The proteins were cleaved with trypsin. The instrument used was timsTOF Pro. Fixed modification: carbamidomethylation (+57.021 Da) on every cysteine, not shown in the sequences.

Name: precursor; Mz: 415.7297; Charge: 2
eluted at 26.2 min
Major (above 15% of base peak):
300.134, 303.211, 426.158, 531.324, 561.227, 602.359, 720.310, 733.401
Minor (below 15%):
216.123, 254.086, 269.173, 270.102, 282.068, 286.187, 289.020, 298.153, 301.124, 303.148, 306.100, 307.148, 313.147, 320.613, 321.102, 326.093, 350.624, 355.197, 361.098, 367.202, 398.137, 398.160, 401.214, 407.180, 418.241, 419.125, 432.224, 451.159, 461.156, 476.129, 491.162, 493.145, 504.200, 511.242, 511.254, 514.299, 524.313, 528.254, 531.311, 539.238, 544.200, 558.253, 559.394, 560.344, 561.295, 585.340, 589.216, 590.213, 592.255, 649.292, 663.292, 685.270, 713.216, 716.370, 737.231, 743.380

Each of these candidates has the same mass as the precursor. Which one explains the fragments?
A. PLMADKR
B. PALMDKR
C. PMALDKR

Answer: C

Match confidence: near certain
Peaks accounted for: 303.21: y2+, 418.24: y3+, 531.32: y4+, 602.36: y5+, 733.40: y6+, 367.20: y6++, 300.13: b3+, 528.25: b5+, 286.19: y2-NH3+, 401.21: y3-NH3+, 514.30: y4-NH3+, 585.34: y5-NH3+, 716.37: y6-NH3+